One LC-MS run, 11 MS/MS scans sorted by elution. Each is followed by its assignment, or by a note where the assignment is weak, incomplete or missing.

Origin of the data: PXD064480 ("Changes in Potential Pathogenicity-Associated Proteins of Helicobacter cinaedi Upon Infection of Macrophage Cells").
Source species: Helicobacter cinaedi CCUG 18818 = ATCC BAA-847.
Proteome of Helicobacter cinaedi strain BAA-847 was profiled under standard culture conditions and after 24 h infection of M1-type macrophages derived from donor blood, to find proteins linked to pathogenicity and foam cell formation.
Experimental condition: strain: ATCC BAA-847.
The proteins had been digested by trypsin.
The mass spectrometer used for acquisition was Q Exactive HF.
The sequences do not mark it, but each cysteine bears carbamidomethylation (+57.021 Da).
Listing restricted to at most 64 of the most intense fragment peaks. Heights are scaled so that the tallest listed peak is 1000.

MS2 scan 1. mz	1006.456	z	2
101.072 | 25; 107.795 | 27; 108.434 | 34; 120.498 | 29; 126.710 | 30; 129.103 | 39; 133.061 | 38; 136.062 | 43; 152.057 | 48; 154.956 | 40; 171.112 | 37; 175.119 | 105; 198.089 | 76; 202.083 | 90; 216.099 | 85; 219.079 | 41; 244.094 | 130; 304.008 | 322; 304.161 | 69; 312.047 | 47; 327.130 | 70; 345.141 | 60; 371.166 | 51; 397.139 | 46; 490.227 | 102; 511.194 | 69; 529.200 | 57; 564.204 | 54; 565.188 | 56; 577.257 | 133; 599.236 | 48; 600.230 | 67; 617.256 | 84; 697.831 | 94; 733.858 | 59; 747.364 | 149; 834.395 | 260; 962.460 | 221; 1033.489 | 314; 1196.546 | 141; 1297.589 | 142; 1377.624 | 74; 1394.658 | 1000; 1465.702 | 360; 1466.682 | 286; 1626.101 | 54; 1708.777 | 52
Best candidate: NSTN[Deamidated]QAPTYAQSGLSGEER as its M+1 isotope
Confidence in the match: fair
Runners-up: NSTNQ[Deamidated]APTYAQSGLSGEER as its M+1 isotope (speculative)
Source protein: GTPase Obg (obgE, A0AAI8MM32) | Protein's organism: Helicobacter cinaedi | Precursor neutral mass: 2010.897 Da (M+1 peak)
Peak annotations for the leading candidate:
y1 +R	175.119
y2 +E	304.161
y4 +GE	490.227
y5 +S	577.257
y7 +GL	747.364
y8 +S	834.395
y9 +Q	962.460
y10 +A	1033.489
y11 +Y	1196.546
y12 +T	1297.589
y13 +P	1394.658
y13^2	697.831
y14 +A	1465.702
y16 +N[Deamidated]Q	1708.777
b2 +NS	202.083
b6	617.256
y13-17	1377.624
b6-18	599.236
b6-17	600.230
int(GL)	171.112
int(QS-18)	198.089
int(QS)	216.099
int(N[Deamidated]Q)	244.094
int(TN[Deamidated]Q-18)	327.130
int(TN[Deamidated]Q)	345.141
imm. Q	101.072

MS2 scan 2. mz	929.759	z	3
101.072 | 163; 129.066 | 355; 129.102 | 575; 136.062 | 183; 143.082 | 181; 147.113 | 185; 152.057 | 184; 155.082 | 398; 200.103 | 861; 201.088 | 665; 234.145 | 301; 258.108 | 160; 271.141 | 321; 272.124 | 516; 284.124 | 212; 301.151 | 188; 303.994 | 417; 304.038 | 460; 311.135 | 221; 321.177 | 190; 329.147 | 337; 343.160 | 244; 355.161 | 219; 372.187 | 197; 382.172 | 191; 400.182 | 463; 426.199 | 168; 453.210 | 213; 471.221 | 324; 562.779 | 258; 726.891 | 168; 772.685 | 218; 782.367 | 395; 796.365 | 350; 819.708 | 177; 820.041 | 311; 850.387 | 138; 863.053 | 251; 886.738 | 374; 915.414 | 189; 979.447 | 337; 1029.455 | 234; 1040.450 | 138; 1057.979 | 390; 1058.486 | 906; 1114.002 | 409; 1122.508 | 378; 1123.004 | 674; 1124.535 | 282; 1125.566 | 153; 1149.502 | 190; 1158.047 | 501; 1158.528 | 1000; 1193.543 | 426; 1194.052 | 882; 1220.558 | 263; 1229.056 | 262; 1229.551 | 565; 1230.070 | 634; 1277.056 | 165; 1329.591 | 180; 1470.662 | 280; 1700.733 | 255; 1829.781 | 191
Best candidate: GAAEAAAEGTKETESEEWRPSNYSSK as its M+2 isotope
Confidence in the match: fair
Runners-up: GAAEAAAEGTKETESEEWRPSN[Deamidated]YSSK as its M+1 isotope (speculative)
Either deamidation, or the instrument picked a heavier isotope.
Precursor neutral mass: 2786.255 Da (M+2 peak)
Peak annotations for the leading candidate:
y1 +K	147.113
y2 +S	234.145
y3 +S	321.177
y6^2 +SNY	343.160
y7 +P	782.367
y9 +WR	1124.535
y9^2	562.779
y14^2	850.387
y18^2	1057.979
y19^2 +E	1122.508
y21^2 +AA	1193.543
y22^2 +A	1229.056
b2 +GA	129.066
b3 +A	200.103
b4 +E	329.147
b5 +A	400.182
b6 +A	471.221
y1-18	129.102
y19-17^2	1114.002
y20-17^2	1149.502
y22-17^2	1220.558
b4-18	311.135
b5-18	382.172
b6-18	453.210
b18-18	1829.781
a2	101.072
a4	301.151
a5	372.187
int(AEG)	258.108
int(AAE)	272.124
y18^2 isotope	1058.486
y19^2 isotope	1123.004
y21^2 isotope	1194.052
y22^2 isotope	1229.551

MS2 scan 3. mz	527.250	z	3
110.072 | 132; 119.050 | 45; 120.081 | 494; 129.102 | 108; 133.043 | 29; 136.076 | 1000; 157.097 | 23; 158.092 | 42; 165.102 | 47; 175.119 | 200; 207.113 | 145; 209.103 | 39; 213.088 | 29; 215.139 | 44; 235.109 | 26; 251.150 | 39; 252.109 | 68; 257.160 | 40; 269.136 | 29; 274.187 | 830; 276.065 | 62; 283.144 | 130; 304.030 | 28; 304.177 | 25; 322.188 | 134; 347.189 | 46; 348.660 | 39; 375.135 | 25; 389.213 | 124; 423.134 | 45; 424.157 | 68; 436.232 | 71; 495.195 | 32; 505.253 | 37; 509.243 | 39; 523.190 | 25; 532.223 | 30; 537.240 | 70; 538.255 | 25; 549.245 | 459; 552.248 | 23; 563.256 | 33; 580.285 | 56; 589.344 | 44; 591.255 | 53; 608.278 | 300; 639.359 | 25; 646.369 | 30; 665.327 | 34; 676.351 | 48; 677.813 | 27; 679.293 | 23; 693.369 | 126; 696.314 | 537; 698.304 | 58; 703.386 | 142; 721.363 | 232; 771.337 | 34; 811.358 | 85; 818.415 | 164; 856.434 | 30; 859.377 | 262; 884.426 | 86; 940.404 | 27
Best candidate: LAHNN[Deamidated]GIYFCDVR
Confidence in the match: good
Modifications: deamidation on N5 | Bond coverage: 10 of 12 | Precursor neutral mass: 1578.728 Da
Peak annotations:
y1 +R	175.119
y2 +V	274.187
y3 +D	389.213
y4 +C	549.245
y5 +F	696.314
y5^2	348.660
y6 +Y	859.377
y11^2	698.304
b3 +LAH	322.188
b4 +N	436.232
b6 +N[Deamidated]G	608.278
b7 +I	721.363
b8 +Y	884.426
y1-17	158.092
y2-17	257.160
y4-17	532.223
y5-17	679.293
b3-18	304.177
b6-17	591.255
a6	580.285
a7	693.369
a8	856.434
int(AH)	209.103
int(HN)	252.109
int(CD)	276.065
int(CDV)	375.135
int(FCD)	423.134
int(HNN[Deamidated]G)	424.157
imm. H	110.072
imm. F	120.081
imm. C(cam)	133.043
imm. Y	136.076

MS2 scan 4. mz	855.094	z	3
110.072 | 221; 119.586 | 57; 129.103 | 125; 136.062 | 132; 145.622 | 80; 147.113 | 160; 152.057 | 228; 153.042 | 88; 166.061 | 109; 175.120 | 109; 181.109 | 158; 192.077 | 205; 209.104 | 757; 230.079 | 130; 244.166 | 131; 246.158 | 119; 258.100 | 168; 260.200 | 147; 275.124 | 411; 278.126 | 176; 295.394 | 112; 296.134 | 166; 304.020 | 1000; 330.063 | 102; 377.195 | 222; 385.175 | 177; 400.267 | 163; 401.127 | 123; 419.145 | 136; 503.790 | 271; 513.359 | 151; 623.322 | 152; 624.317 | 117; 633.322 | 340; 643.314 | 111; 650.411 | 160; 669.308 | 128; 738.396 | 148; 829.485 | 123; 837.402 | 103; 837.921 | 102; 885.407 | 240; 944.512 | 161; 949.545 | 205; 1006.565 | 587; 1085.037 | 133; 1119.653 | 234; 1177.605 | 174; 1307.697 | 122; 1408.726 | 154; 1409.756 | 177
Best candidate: AHSVVESSDIESSDIGPMAHIRPK as its M+1 isotope
Confidence in the match: firm
Modifications: none | Bond coverage: 12 of 23 | Source protein: Bifunctional protein GlmU (glmU, A0ABN0BD29) | Protein's organism: Helicobacter cinaedi | Precursor neutral mass: 2562.260 Da (M+1 peak)
Peak annotations:
y1 +K	147.113
y2 +P	244.166
y3 +R	400.267
y4 +I	513.359
y5 +H	650.411
y8 +PMA	949.545
y9 +G	1006.565
y9^2	503.790
y10 +I	1119.653
y13 +SSD	1408.726
y22^2	1177.605
b2 +AH	209.104
b3 +S	296.134
b6 +VVE	623.322
y1-18	129.103
b3-18	278.126
b4-18	377.195
a2	181.109
int(ESSD)	419.145
imm. H	110.072

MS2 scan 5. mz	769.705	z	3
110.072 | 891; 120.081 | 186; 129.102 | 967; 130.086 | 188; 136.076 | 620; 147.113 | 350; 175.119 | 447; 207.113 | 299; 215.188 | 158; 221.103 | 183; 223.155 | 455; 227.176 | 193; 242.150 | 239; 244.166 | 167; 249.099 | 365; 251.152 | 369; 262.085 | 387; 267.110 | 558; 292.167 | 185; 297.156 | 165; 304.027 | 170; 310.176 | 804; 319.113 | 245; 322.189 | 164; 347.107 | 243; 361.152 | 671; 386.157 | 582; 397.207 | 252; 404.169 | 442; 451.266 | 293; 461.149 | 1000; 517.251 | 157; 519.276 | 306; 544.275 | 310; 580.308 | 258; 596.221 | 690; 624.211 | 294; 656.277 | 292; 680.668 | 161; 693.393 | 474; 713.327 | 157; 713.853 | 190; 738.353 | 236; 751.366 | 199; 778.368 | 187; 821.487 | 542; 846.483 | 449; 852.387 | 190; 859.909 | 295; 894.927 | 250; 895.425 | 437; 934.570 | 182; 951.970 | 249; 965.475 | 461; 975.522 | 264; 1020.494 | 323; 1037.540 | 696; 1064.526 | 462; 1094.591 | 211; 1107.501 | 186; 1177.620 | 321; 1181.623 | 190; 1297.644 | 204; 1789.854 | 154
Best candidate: EHHIAYEEDSCIKLEYLR as its M+2 isotope
Confidence in the match: firm
Modifications: only the fixed ones | Bond coverage: 10 of 17 | Source protein: CoA binding domain protein (HCBAA847_0463, A0AAI8QGG0) | Protein's organism: Helicobacter cinaedi | Precursor neutral mass: 2306.093 Da (M+2 peak)
Peak annotations:
y1 +R	175.119
y3 +YL	451.266
y4 +E	580.308
y5 +L	693.393
y6 +K	821.487
y7 +I	934.570
y9 +SC	1181.623
y14^2	894.927
b2 +EH	267.110
b3 +H	404.169
b4 +I	517.251
b2-18	249.099
b3-18	386.157
int(HIA)	322.189
int(SCI)	361.152
int(EEDS)	461.149
imm. H	110.072
imm. Y	136.076
y14^2 isotope	895.425

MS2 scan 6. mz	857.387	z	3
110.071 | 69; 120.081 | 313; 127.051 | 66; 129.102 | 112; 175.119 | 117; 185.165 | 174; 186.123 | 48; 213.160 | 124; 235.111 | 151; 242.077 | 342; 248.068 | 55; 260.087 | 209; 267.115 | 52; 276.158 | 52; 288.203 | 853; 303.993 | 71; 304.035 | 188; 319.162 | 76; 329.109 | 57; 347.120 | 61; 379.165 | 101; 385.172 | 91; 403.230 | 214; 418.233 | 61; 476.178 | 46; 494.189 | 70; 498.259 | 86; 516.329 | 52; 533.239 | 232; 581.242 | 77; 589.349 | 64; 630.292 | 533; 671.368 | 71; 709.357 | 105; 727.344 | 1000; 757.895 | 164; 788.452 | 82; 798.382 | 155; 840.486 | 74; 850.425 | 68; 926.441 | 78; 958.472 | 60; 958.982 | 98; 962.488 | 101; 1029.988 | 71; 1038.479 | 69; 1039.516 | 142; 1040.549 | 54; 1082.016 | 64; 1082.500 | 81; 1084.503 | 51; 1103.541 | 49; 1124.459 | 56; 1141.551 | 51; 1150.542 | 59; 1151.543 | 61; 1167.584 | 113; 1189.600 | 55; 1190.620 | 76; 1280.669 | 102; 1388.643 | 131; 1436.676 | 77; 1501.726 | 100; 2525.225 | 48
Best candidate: GSDFSCSEANPHLQIQAPPPCEK as its M+1 isotope
Confidence in the match: firm
Modifications: only the fixed ones | Bond coverage: 14 of 22 | Source protein: Dihydroxy-acid dehydratase (ilvD, A0AAI8QGD6) | Protein's organism: Helicobacter cinaedi | Precursor neutral mass: 2569.139 Da (M+1 peak)
Peak annotations:
y2 +EK	276.158
y4 +PC	533.239
y5 +P	630.292
y6 +P	727.344
y7 +A	798.382
y8 +Q	926.441
y9 +I	1039.516
y10 +Q	1167.584
y11 +L	1280.669
y13^2 +PH	757.895
y15^2 +AN	850.425
y17^2 +SE	958.472
y18^2 +C	1038.479
b3 +GSD	260.087
b5 +FS	494.189
y1-18	129.102
b2-18	127.051
b3-18	242.077
b5-18	476.178
int(SC)	248.068
int(PPPCE)	581.242
int(PHLQI)	589.349
imm. H	110.071
imm. F	120.081
y17^2 isotope	958.982

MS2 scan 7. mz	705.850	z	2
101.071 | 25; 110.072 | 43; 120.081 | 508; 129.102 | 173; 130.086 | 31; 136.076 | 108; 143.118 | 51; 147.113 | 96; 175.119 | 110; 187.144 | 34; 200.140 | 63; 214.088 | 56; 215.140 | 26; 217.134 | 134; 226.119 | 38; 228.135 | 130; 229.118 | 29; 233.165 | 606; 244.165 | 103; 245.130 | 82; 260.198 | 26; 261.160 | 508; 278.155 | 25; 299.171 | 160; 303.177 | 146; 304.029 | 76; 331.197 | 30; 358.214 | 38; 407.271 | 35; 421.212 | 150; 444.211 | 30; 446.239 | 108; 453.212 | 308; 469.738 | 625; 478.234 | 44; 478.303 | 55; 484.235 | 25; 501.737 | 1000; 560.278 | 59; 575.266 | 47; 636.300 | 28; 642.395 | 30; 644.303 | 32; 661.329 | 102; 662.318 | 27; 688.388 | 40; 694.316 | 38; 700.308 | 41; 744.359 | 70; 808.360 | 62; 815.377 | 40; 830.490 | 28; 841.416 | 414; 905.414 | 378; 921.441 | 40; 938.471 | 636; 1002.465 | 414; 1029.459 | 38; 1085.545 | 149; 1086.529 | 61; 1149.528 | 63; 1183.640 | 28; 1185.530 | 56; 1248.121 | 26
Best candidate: LFFPPM[Oxidation]TQEQR as its M+1 isotope
Confidence in the match: firm
Modifications: oxidation on M6 | Bond coverage: 8 of 10 | Source protein: Ribosome-recycling factor (frr, A0AAI8QH22) | Protein's organism: Helicobacter cinaedi | Precursor neutral mass: 1409.685 Da (M+1 peak)
Peak annotations:
y1 +R	175.119
y2 +Q	303.177
y4 +QE	560.278
y5 +T	661.329
y6 +M[Oxidation]	808.360
y7 +P	905.414
y7^2	453.212
y8 +P	1002.465
y8^2	501.737
y9 +F	1149.528
y9^2	575.266
b2 +LF	261.160
y5-17	644.303
y6-64	744.359
y7-64	841.416
y7-64^2	421.212
y8-64	938.471
y8-64^2	469.738
a2	233.165
int(FP-28)	217.134
int(FP)	245.130
imm. Q	101.071
imm. F	120.081

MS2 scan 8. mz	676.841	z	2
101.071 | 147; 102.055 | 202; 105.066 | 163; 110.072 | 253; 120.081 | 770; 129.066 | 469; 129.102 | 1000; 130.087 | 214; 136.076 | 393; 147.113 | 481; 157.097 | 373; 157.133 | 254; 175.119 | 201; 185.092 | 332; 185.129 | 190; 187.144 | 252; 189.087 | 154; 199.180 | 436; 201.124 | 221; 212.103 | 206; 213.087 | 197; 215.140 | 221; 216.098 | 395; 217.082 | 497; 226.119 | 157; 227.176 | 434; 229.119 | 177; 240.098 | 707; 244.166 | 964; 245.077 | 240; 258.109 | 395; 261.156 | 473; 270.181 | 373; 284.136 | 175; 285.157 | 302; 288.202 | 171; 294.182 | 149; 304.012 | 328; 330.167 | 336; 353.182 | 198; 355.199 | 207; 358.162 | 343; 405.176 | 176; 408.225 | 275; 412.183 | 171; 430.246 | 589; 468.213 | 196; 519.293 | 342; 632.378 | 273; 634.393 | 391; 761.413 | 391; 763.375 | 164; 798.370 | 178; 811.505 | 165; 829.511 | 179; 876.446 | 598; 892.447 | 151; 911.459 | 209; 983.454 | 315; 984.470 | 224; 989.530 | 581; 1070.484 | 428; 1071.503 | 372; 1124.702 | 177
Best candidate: LAPSGYGFEPWK as its M+1 isotope
Confidence in the match: firm
Modifications: none | Bond coverage: 6 of 11 | Source protein: Nitroreducatase family protein (HCBAA847_0825, A0AAI8MM00) | Protein's organism: Helicobacter cinaedi | Precursor neutral mass: 1351.667 Da (M+1 peak)
Peak annotations:
y1 +K	147.113
y3 +PW	430.246
y6 +GFE	763.375
y8 +GY	983.454
y9 +S	1070.484
b2 +LA	185.129
y1-18	129.102
y1-17	130.087
b5-18	408.225
a2	157.133
imm. E	102.055
imm. F	120.081
imm. Y	136.076

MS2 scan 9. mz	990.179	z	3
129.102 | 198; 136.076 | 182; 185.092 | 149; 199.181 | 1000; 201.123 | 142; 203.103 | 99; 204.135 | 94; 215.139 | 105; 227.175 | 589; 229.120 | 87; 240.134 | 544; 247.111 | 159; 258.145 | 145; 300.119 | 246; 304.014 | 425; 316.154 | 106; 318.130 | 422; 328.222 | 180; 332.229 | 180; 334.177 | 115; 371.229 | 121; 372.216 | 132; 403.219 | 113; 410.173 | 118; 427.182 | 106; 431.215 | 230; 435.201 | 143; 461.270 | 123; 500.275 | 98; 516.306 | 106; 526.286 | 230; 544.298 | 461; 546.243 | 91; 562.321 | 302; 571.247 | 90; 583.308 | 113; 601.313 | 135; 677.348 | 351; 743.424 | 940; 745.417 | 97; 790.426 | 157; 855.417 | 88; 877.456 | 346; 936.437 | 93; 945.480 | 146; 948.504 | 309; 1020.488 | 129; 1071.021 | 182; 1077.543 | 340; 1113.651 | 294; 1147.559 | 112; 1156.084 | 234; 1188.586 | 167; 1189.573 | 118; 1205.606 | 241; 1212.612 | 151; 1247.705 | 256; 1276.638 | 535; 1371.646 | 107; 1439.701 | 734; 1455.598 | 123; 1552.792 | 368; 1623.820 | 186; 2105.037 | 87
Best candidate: LITTDIGLTSNNTAIYAQEASIDTEKGK as its M+1 isotope
Confidence in the match: firm
Modifications: none | Bond coverage: 20 of 27 | Precursor neutral mass: 2967.515 Da (M+1 peak)
Peak annotations:
y2 +GK	204.135
y3 +K	332.229
y4 +E	461.270
y5 +T	562.321
y6 +D	677.348
y7 +I	790.426
y8 +S	877.456
y9 +A	948.504
y10 +E	1077.543
y11 +Q	1205.606
y12 +A	1276.638
y13 +Y	1439.701
y14 +I	1552.792
y15 +A	1623.820
y19^2	1020.488
y20^2 +T	1071.021
y22^2 +GL	1156.084
y23^2 +I	1212.612
b2 +LI	227.175
b3 +T	328.222
b5 +TD	544.298
y1-18	129.102
y11-17	1188.586
y22-17^2	1147.559
b5-18	526.286
a2	199.181
a5	516.306
int(TT-18)	185.092
int(SI)	201.123
int(TT)	203.103
int(IT)	215.139
int(DI)	229.120
int(EK-18)	240.134
int(EK)	258.145
int(TTD-18)	300.119
int(TTD)	318.130
int(ITTD)	431.215
imm. Y	136.076

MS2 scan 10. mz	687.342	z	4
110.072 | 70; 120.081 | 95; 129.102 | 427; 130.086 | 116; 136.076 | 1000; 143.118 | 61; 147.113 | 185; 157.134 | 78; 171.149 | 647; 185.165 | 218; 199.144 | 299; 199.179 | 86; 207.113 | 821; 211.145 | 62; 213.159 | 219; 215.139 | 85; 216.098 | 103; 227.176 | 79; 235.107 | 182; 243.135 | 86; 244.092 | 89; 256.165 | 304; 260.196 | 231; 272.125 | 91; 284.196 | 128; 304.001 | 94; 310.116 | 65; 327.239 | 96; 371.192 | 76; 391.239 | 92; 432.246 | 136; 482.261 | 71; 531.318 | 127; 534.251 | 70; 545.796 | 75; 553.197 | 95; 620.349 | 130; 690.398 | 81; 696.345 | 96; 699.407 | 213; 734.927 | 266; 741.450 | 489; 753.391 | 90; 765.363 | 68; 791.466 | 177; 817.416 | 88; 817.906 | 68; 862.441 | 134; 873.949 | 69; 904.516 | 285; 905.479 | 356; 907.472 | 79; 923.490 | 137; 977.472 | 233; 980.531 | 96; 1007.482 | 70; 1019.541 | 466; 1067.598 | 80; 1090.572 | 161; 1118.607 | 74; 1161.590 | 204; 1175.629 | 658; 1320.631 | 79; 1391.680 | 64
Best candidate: AYNEGN[Deamidated]HIVIEIADDGKGLDTQMLK as its M+1 isotope
Confidence in the match: tentative
Runners-up: AYN[Deamidated]EGNHIVIEIADDGKGLDTQMLK as its M+1 isotope (tentative)
Source protein: histidine kinase (cheA, A0AAI8QHY6) | Protein's organism: Helicobacter cinaedi | Precursor neutral mass: 2745.339 Da (M+1 peak)
Peak annotations for the leading candidate:
y1 +K	147.113
y2 +L	260.196
y3 +M	391.239
y5 +TQ	620.349
y8 +GLD	905.479
y10 +GK	1090.572
y10^2	545.796
y12 +DD	1320.631
y13 +A	1391.680
y13^2	696.345
y15^2 +EI	817.416
y16^2 +I	873.949
y17^2 +V	923.490
b2 +AY	235.107
y1-18	129.102
y1-17	130.086
a2	207.113
int(GN[Deamidated]H)	310.116
imm. H	110.072
imm. Y	136.076

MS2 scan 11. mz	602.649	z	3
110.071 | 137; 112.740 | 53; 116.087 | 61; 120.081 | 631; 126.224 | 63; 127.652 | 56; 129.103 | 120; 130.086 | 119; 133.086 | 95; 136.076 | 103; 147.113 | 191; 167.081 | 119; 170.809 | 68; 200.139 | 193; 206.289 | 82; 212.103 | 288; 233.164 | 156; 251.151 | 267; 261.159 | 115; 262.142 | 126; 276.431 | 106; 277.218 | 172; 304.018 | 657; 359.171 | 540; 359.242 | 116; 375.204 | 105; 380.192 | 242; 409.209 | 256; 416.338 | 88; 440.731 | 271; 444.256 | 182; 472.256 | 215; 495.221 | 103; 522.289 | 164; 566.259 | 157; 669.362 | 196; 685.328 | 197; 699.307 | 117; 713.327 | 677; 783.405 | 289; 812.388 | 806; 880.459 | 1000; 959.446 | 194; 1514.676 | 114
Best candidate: IHEN[Deamidated]AFVLPNFLFDK as its M+1 isotope
Confidence in the match: good
Modifications: deamidation on N4 | Bond coverage: 13 of 14 | Source protein: Polyamine aminopropyltransferase (speE, A0AAI8MMQ6) | Protein's organism: Helicobacter cinaedi | Precursor neutral mass: 1804.925 Da (M+1 peak)
Peak annotations:
y1 +K	147.113
y2 +D	262.142
y3 +F	409.209
y4 +L	522.289
y5 +F	669.362
y6 +N	783.405
y7 +P	880.459
y7^2	440.731
b2 +IH	251.151
b3 +E	380.192
b4 +N[Deamidated]	495.221
b5 +A	566.259
b6 +F	713.327
b7 +V	812.388
y1-18	129.103
y1-17	130.086
a6	685.328
int(PN)	212.103
int(FL-28)	233.164
int(FL)	261.159
int(PNF)	359.171
int(NFL)	375.204
int(LPNF)	472.256
imm. H	110.071
imm. F	120.081